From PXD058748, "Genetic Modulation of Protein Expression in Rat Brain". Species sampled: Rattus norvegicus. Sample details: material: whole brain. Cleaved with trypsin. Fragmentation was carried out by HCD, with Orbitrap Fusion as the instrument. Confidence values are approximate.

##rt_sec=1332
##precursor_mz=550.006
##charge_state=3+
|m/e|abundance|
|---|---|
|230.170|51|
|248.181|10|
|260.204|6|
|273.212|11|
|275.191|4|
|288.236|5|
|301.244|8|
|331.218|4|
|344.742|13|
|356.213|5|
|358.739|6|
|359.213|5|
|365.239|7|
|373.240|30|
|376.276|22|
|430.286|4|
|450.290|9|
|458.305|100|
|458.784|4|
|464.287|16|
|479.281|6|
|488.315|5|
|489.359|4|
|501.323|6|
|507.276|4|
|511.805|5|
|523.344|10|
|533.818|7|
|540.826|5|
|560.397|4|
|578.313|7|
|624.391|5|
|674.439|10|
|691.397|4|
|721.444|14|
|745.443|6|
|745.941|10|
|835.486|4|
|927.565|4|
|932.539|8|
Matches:
1. (tmt)-EK(tmt)PNPTFK(tmt) (prob. 99%)
Molecular formula: C68[13C]12H129N14[15N]3O19
Calculated monoisotopic mass: 1646.9964 Da
Cleavages seen: 7 of 7
Source protein: Phosphatidylinositol 4-phosphate 5-kinase type-1 beta (Pip5k1b, Q5CZZ9)
Residues the ladder does not order: none
Annotated peaks: 376.276: y1 | 523.344: y2 | 624.391: y3 | 721.444: y4 | 835.486: y5 | 932.539: y6 | 359.213: b1 | 358.739: b2^2 | 927.565: b4 | 464.287: b4^2 | 331.218: a1 | 230.170: cleaved tag